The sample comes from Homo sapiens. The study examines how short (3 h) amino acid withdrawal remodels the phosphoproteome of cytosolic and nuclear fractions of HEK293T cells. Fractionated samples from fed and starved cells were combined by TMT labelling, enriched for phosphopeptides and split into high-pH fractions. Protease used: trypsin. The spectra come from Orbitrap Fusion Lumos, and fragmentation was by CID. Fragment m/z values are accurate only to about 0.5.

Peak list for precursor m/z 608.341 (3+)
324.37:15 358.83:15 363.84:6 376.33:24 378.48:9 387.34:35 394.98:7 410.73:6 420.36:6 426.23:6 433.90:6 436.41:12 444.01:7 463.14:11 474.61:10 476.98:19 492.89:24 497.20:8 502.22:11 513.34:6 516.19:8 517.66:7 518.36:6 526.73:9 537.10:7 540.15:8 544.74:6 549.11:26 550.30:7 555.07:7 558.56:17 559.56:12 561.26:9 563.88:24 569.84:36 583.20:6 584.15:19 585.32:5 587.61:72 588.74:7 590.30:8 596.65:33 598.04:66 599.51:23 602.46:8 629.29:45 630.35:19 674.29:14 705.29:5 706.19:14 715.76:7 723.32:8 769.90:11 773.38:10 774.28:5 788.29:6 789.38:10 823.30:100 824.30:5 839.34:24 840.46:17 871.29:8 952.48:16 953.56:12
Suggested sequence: [+229.1629]-ANTIPIIGS[+79.9663]PSSK[+229.1629]
Probability: 99%
Calculated mass: 1822.0007 Da; Explained intensity: 40%; Bonds covered: 7 of 12; Source protein: Protein FAM13A (FAM13A, O94988); Order not shown by the fragments: A1-T3, P5-I6, G8-S9, P10-S11
Marked peaks:
- y9^2, 598.04
- b4, 629.29
- y6-H3PO4^2 or a2, 387.34
- y8^2 or y9-H3PO4^2, 549.11
- y7^2, 492.89
- y1, 376.33
- b6, 839.34
- b7^2, 476.98
- b4 isotope, 630.35
- b6 isotope, 840.46
- b7, 952.48
- y4^2, 324.37
- y6^2, 436.41
- b7 isotope, 953.56
- y2, 463.14
- y6-H3PO4, 773.38
- p-H2O^3, 602.46
- y6, 871.29
- b3, 516.19
- b6^2, 420.36
- y6-H3PO4 isotope, 774.28